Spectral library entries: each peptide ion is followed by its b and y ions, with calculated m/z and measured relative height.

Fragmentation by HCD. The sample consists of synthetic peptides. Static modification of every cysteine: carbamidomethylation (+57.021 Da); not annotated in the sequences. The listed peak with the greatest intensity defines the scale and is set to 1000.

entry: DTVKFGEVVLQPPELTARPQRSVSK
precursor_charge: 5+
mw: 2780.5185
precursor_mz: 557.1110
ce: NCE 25
MZ: [147.113, 217.082, 438.727, 488.261, 490.279, 514.802, 522.630, 544.803, 565.316, 565.325, 603.011, 621.867, 636.034, 648.335, 686.389, 734.915, 777.378, 783.442, 876.446, 975.515, 1088.599]
rel_int: [22, 14, 21, 79, 53, 10, 1000, 42, 32, 32, 18, 10, 12, 32, 12, 83, 71, 198, 131, 92, 19]
label: ["y1+", "b2+", "b8++", "b9++", "y13+++", "y9++", "y14+++", "b10++", "y15+++", "y10++", "y16+++", "y11++", "y17+++", "b6+", "y12++", "y13++", "b7+", "y14++", "b8+", "b9+", "b10+"]

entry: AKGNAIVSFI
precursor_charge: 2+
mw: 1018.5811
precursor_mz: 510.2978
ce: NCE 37
MZ: [132.102, 200.139, 257.161, 278.166, 279.170, 327.700, 366.202, 371.204, 442.241, 555.325, 654.393, 741.425, 888.494]
rel_int: [1000, 160, 16, 53, 752, 19, 37, 212, 637, 682, 286, 242, 53]
label: ["y1+", "b2+", "b3+", "b6++", "y2+", "b7++", "y3+", "b4+", "b5+", "b6+", "b7+", "b8+", "b9+"]

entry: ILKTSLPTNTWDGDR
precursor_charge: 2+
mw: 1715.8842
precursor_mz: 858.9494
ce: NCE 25
MZ: [175.119, 227.175, 347.167, 355.270, 456.318, 462.194, 543.350, 648.274, 656.434, 745.865, 749.321, 753.487, 802.407, 863.364, 964.412, 968.578, 1061.465, 1069.625, 1174.549, 1255.704, 1261.581, 1362.628, 1370.731, 1490.723, 1542.780]
rel_int: [47, 46, 119, 56, 120, 28, 77, 23, 340, 522, 26, 8, 89, 22, 18, 9, 1000, 11, 121, 7, 232, 314, 51, 51, 21]
label: ["y1+", "b2+", "y3+", "b3+", "b4+", "y4+", "b5+", "y5+", "b6+", "y13++", "y6+", "b7+", "y14++", "y7+", "y8+", "b9+", "y9+", "b10+", "y10+", "b11+", "y11+", "y12+", "b12+", "y13+", "b14+"]

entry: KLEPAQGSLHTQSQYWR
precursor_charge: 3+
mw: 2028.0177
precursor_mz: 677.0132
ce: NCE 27
MZ: [175.119, 242.186, 361.198, 371.229, 484.733, 524.262, 531.291, 539.319, 553.262, 581.814, 609.804, 645.844, 652.320, 653.320, 667.377, 681.831, 689.360, 739.352, 745.860, 753.389, 781.379, 811.431, 829.905, 834.921, 867.411, 894.427, 924.515, 927.960, 950.969, 968.458, 1061.574, 1105.517, 1218.601, 1305.633, 1362.655, 1490.714]
rel_int: [74, 84, 26, 214, 13, 32, 114, 10, 100, 58, 18, 27, 42, 22, 11, 76, 15, 123, 48, 27, 76, 24, 1000, 23, 111, 242, 72, 10, 210, 204, 14, 69, 19, 13, 36, 12]
label: ["y1+", "b2+", "y2+", "b3+", "y7++", "y3+", "b10++", "b5+", "y8++", "b11++", "y9++", "b12++", "y4+", "y10++", "b6+", "y11++", "b13++", "y5+", "y12++", "b14++", "y13++", "b8+", "y14++", "b15++", "y6+", "y15++", "b9+", "b16++", "y16++", "y7+", "b10+", "y8+", "y9+", "y10+", "y11+", "y12+"]

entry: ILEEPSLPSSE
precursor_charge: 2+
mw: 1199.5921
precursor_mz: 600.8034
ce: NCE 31
MZ: [148.060, 227.175, 235.092, 322.124, 356.218, 419.177, 485.261, 532.261, 669.345, 716.346, 782.429, 966.514, 1053.546]
rel_int: [328, 406, 404, 110, 113, 1000, 131, 55, 140, 89, 161, 12, 14]
label: ["y1+", "b2+", "y2+", "y3+", "b3+", "y4+", "b4+", "y5+", "b6+", "y7+", "b7+", "b9+", "b10+"]

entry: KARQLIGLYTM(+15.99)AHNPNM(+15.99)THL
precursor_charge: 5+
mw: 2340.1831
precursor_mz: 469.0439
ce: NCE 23
MZ: [132.102, 259.126, 269.161, 299.195, 355.737, 356.240, 364.673, 370.208, 382.233, 384.248, 399.843, 431.245, 433.525, 440.790, 487.880, 490.224, 500.610, 522.322, 525.743, 538.624, 570.975, 572.846, 599.261, 608.989, 631.287, 646.363, 649.784, 728.340, 731.316, 767.489, 842.383, 880.573]
rel_int: [102, 18, 59, 14, 49, 23, 338, 79, 32, 191, 18, 31, 90, 1000, 35, 45, 16, 447, 149, 398, 19, 68, 343, 65, 32, 15, 292, 52, 28, 34, 18, 15]
label: ["y1+", "y4++", "y2+", "b5++", "b6++", "b3+", "y6++", "y3+", "b10+++", "b7++", "y10+++", "b11+++", "y11+++", "b8++", "y12+++", "y8++", "b13+++", "b9++", "y9++", "b14+++", "b15+++", "b10++", "y10++", "b16+++", "y5+", "b11++", "y11++", "y6+", "y12++", "b7+", "y7+", "b8+"]

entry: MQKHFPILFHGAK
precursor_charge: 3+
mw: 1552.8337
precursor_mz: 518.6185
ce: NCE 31
MZ: [147.113, 206.619, 218.150, 260.106, 263.134, 275.171, 280.153, 336.668, 385.194, 388.201, 393.237, 412.230, 441.763, 498.278, 515.298, 525.260, 559.299, 571.813, 583.827, 640.342, 647.875, 668.853, 672.383, 711.904, 785.467, 882.520, 995.549, 1029.588, 1142.618, 1166.647]
rel_int: [180, 25, 53, 235, 43, 243, 57, 159, 157, 60, 16, 366, 762, 95, 109, 141, 583, 62, 249, 71, 200, 77, 1000, 113, 312, 841, 26, 141, 17, 40]
label: ["y1+", "y4++", "y2+", "b2+", "b4++", "y3+", "y5++", "b5++", "b6++", "b3+", "y7++", "y4+", "y8++", "b8++", "y9++", "b4+", "y5+", "b9++", "y10++", "b10++", "y11++", "b11++", "y6+", "y12++", "y7+", "y8+", "b8+", "y9+", "b9+", "y10+"]

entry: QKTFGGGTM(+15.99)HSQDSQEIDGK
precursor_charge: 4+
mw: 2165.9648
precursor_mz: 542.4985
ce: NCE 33
MZ: [147.113, 204.134, 216.626, 257.161, 319.161, 358.208, 432.245, 561.288, 562.298, 574.761, 622.281, 638.791, 655.287, 680.309, 689.346, 695.799, 696.304, 739.820, 776.378, 777.389, 803.344, 803.849, 831.855, 891.405, 1106.496]
rel_int: [172, 1000, 24, 29, 669, 54, 522, 647, 140, 61, 32, 45, 55, 25, 136, 22, 133, 138, 167, 48, 86, 53, 93, 103, 51]
label: ["y1+", "y2+", "y4++", "b2+", "y3+", "b3+", "y4+", "y5+", "b5+", "b11++", "y11++", "b12++", "b18+++", "y19+++", "y6+", "y12++", "b13++", "b14++", "y7+", "b8+", "y15++", "b15++", "y16++", "y8+", "y10+"]

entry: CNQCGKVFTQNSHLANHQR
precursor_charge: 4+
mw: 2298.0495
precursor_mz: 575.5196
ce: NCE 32
MZ: [175.119, 275.081, 303.178, 369.704, 403.139, 438.233, 481.749, 538.771, 554.279, 579.636, 602.800, 625.316, 632.980, 653.324, 675.666, 713.680, 726.858, 738.401, 776.392]
rel_int: [188, 260, 67, 47, 83, 60, 58, 230, 193, 84, 188, 530, 430, 769, 140, 201, 1000, 304, 464]
label: ["y1+", "b2+", "y2+", "y6++", "b3+", "y7++", "y8++", "y9++", "y4+", "y15+++", "y10++", "y5+", "y16+++", "y11++", "y17+++", "y18+++", "y12++", "y6+", "y13++"]

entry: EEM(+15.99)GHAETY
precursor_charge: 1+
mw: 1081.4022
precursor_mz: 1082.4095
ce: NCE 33
MZ: [600.208, 620.267, 671.245, 677.289, 800.288, 824.324, 901.336]
rel_int: [883, 503, 1000, 281, 649, 236, 291]
label: ["b5+", "y5+", "b6+", "y6+", "b7+", "y7+", "b8+"]

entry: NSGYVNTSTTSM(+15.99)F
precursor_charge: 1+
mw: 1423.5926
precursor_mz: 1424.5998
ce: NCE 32
MZ: [202.082, 259.104, 313.122, 400.154, 422.167, 501.201, 521.235, 736.326]
rel_int: [752, 844, 669, 431, 1000, 257, 479, 223]
label: ["b2+", "b3+", "y2+", "y3+", "b4+", "y4+", "b5+", "b7+"]

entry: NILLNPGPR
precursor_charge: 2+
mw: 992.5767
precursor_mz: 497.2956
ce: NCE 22
MZ: [228.134, 270.648, 272.172, 329.193, 341.218, 383.732, 426.246, 440.274, 454.302, 540.289, 568.345, 653.373, 766.457]
rel_int: [451, 5, 11, 9, 256, 44, 191, 32, 59, 231, 28, 409, 1000]
label: ["b2+", "y5++", "y2+", "y3+", "b3+", "y7++", "y4+", "y8++", "b4+", "y5+", "b5+", "y6+", "y7+"]